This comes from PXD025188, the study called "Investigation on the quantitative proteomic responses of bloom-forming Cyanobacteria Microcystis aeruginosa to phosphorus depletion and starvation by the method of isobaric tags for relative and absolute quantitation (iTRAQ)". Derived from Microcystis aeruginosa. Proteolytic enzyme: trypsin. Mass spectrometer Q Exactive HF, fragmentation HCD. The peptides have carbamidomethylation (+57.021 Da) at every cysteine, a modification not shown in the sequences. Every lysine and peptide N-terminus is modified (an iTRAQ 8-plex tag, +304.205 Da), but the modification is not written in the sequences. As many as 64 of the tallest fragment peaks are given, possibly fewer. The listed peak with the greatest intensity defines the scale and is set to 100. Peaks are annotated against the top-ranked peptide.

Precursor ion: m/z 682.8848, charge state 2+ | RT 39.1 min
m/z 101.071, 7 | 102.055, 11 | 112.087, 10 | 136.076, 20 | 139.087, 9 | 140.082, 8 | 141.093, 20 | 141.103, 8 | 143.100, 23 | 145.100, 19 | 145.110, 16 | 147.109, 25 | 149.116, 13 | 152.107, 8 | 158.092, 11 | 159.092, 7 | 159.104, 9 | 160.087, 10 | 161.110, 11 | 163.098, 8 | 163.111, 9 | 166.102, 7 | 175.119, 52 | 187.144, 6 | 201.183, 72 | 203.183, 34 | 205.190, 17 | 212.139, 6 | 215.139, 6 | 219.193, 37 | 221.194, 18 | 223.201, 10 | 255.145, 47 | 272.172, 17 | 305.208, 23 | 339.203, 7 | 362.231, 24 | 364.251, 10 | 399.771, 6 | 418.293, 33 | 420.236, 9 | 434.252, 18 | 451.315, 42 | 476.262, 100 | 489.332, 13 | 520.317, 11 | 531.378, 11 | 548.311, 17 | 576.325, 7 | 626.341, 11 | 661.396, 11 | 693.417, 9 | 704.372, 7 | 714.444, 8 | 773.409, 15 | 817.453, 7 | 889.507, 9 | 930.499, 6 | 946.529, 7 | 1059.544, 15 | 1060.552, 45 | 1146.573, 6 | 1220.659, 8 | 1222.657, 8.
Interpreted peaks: y1 +R 175.119 | y2 +P 272.172 | y4 +GF 476.262 | y6 +LD 704.372 | y7 +I 817.453 | b1 +G 362.231 | b2 +W 548.311 | b3 +I 661.396 | b5 +LD 889.507 | b6 +G 946.529 | y1-NH3 158.092 | y2-NH3 255.145 | a2 520.317 | Imm-R-NH3 112.087 | Imm-W 159.092
Hits:
1. GWILDGFPR [0.99]
Molecular formula: C58[13C]7H97N16[15N]O15
Monoisotopic mass: 1363.7555 Da
Precursor error: -0.3 ppm
Protein: Adenylate kinase (adk, B0JHY4)
Protein positions: 84-92
Taxon: Microcystis aeruginosa